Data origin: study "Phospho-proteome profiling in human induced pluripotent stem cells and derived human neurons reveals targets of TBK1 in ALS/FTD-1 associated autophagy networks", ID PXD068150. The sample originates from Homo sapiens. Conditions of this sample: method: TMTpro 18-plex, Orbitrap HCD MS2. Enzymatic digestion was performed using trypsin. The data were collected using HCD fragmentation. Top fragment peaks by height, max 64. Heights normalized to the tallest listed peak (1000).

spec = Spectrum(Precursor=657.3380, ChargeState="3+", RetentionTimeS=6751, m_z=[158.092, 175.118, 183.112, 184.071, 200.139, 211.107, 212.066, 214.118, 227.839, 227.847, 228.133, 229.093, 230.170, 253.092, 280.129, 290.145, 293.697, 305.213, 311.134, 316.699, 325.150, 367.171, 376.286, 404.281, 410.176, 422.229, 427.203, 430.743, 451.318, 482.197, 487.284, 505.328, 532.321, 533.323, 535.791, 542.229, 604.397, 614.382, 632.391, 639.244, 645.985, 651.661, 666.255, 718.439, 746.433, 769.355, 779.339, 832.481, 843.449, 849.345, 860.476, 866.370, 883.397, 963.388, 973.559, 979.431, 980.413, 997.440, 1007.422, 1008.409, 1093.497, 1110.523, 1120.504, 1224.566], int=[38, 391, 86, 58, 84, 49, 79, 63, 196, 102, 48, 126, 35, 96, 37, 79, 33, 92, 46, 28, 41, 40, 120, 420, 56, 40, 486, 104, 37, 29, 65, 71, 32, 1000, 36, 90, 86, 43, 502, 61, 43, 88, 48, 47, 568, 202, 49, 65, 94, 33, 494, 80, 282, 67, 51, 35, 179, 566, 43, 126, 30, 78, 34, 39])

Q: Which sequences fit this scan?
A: (tmtpro)-VEVNNLNNLNN(deam)HDR 0.99

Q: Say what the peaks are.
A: 158.092 = y1-NH3, 175.118 = y1, 200.139 = internal-NL-CO, 214.118 = internal-VN, 228.133 = internal-NL, 229.093 = internal-NN, 253.092 = internal-N(deam)H, 290.145 = y2, 305.213 = tag ion, 376.286 = a1, 404.281 = b1, 410.176 = y3-NH3, 427.203 = y3, 505.328 = a2, 533.323 = b2, 542.229 = y4, 604.397 = a3, 614.382 = b3-H2O, 632.391 = b3, 639.244 = y5-NH3, 651.661 = prec-NH3+++, 718.439 = a4, 746.433 = b4, 769.355 = y6, 832.481 = a5, 843.449 = b5-NH3, 860.476 = b5, 866.370 = y7-NH3, 883.397 = y7, 973.559 = b6, 979.431 = y8-H2O, 980.413 = y8-NH3, 997.440 = y8, 1093.497 = y9-NH3, 1110.523 = y9, 1224.566 = y10

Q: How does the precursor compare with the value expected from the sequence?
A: Compared with the calculated m/z (657.3385), the error amounts to -0.8 ppm.

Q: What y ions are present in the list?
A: y1, y2, y3, y4, y6, y7, y8, y9 and y10.

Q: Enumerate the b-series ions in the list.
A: b1, b2, b3, b4, b5 and b6.